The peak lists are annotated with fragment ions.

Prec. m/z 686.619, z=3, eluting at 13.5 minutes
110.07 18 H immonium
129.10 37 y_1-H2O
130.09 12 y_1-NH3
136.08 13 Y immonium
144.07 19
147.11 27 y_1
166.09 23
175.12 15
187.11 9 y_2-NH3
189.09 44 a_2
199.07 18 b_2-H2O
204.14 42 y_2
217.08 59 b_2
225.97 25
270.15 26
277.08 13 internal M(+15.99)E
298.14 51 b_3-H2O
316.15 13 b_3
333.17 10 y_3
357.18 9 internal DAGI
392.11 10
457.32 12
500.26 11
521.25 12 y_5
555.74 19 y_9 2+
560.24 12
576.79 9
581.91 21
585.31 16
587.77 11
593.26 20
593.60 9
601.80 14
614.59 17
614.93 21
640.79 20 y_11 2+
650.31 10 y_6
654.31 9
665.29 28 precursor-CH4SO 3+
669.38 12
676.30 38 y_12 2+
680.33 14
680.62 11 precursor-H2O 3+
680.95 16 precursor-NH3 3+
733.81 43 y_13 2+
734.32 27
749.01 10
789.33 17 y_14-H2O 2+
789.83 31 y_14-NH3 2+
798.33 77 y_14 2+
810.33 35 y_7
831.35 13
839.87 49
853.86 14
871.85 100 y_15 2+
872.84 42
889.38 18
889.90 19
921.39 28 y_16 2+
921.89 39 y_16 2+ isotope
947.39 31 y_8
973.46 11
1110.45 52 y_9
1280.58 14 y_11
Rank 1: DTVM(+15.99)EDAGIYHC(+57.02)ESTEGK
Match confidence: confident
Monoisotopic mass: 2056.8354 Da
Share of listed intensity explained: 65%
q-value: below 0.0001
Precursor neutral mass: 2056.835 Da

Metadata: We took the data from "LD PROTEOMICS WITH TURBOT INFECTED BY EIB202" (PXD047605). Species sampled: Scophthalmus maximus. Conditions of this sample: material: liver lipid droplets; time: 48 hours post-injection; treatment: PBS injection (control). For digestion, trypsin was used. Mass spectrometer: Q Exactive HF. Fragmentation method: HCD.